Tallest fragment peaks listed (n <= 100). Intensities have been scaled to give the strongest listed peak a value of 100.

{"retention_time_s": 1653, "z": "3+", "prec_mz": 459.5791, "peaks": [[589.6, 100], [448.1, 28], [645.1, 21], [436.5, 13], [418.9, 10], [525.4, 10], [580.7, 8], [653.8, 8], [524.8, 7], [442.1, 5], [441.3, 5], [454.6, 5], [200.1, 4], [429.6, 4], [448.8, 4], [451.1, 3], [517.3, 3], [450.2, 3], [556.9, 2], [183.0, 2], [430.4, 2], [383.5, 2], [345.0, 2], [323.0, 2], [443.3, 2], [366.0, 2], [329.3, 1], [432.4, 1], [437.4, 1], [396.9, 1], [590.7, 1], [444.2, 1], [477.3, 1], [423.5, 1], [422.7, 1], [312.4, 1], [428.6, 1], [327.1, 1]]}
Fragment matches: y4 at 517.3, y7++ at 451.1, y8++ at 524.8, y9++ at 589.6, b2 at 200.1, b2-NH3 at 183.0, a4 at 448.1, y9-H2O++ or y9-NH3++ at 580.7
Possible peptides:
- AQEFRIDQLEK, very high, 99%
Mods: none
Calculated mass: 1375.7096 Da
Precursor mass error: +4.3 ppm
Share of listed intensity explained: 58%
Bonds covered: 4 of 10
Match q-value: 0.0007
Observed mass: 1375.715 Da

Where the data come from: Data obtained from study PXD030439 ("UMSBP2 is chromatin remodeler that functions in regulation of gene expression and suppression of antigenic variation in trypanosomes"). Origin (species): Trypanosoma brucei. Sample details: material: cell lysate; treatment: affinity pull-down with TbUMSBP2 bait; extract: high-salt eluate, SDS-PAGE gel band, tryptic digest. Enzyme used for proteolysis: trypsin. Spectra were acquired by CID fragmentation; the instrument was LTQ Orbitrap. Low-resolution MS/MS; allow 0.5 m/z on fragment masses.